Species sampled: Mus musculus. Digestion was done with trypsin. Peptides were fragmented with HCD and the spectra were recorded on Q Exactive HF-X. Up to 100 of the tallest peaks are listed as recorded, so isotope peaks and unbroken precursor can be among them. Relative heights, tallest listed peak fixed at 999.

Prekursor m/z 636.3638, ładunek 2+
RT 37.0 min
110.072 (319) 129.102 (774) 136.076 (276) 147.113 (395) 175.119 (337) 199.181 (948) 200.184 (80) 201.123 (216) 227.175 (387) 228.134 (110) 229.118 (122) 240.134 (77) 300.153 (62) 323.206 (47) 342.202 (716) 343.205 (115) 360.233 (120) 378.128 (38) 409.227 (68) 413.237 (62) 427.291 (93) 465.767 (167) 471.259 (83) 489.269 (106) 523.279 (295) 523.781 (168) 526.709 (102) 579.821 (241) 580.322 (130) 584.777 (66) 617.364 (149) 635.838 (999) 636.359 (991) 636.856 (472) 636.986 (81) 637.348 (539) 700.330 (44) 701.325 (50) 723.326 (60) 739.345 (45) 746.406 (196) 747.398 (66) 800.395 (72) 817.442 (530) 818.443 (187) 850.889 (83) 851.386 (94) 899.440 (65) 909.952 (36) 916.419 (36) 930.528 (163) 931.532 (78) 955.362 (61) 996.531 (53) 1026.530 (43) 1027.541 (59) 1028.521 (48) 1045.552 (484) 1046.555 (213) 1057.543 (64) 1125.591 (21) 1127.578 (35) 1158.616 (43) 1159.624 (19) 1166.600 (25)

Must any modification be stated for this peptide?
No, none to report.

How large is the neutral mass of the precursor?
The calculation (m/z − 1.00728) × 2 returns 1270.713 Da.

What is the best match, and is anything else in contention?
LLDIAEKENVK
Probability correct: 99%

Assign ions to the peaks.
y(1)-H2O = 129.102; y(1) = 147.113; a(2) = 199.181; a(2) M+1 = 200.184; int. LD-CO = 201.123; b(2) = 227.175; int. LD = 229.118; int. DIA = 300.153; b(3) = 342.202; b(3) M+1 = 343.205; y(7)²⁺ = 409.227; int. LDIA = 413.237; y(8)²⁺ = 465.767; y(4)-H2O = 471.259; y(4) = 489.269; y(9)²⁺ = 523.279; y(9)²⁺ M+1 = 523.781; y(10)²⁺ = 579.821; y(10)²⁺ M+1 = 580.322; y(5) = 617.364; y(6) = 746.406; y(7) = 817.442; y(7) M+1 = 818.443; y(8) = 930.528; y(8) M+1 = 931.532; y(9)-H2O = 1027.541; y(9)-NH3 = 1028.521; y(9) = 1045.552; y(9) M+1 = 1046.555

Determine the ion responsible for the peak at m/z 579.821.
Ion y(10)²⁺ is the peak at m/z 579.821: the last 10 residues (LDIAEKENVK), charge 2+.

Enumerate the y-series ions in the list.
y1, y4, y5, y6, y7, y8, y9 and y10.

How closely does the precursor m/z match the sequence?
Theoretical m/z 636.3639; mass error -0.2 ppm.

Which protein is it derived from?
Replication factor C subunit 4 (Rfc4, Q99J62), residues 211 to 221.